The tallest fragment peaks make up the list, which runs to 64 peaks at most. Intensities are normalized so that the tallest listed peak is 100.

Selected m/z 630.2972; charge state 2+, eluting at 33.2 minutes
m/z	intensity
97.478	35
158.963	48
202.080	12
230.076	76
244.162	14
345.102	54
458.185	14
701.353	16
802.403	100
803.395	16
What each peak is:
- a2, 202.08
- b2, 230.08
- y2, 244.16
- b3, 345.10
- b4, 458.19
- y6, 701.35
- y7, 802.40
Best candidate: NDDITTNNQPK
Match probability: 99%
PTMs: none | Formula: C50H82N16O22 | Theoretical neutral mass: 1258.5790 Da | Matched intensity: 74% | Bond coverage: 5 of 10 | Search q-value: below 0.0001 | Protein: Protein SVP26 (SVP26, P38869) | Protein positions: 178-188 | Neutral mass: 1258.580 Da | Order not shown by the fragments: N1-D2, T6-Q9, P10-K11

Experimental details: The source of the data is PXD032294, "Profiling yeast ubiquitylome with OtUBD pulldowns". Species of origin: Saccharomyces cerevisiae. Sample details: material: whole cell lysate, affinity pulldown eluate; medium: YPD; time: mid-exponential phase. The protease used was trypsin. Acquisition instrument: Q Exactive.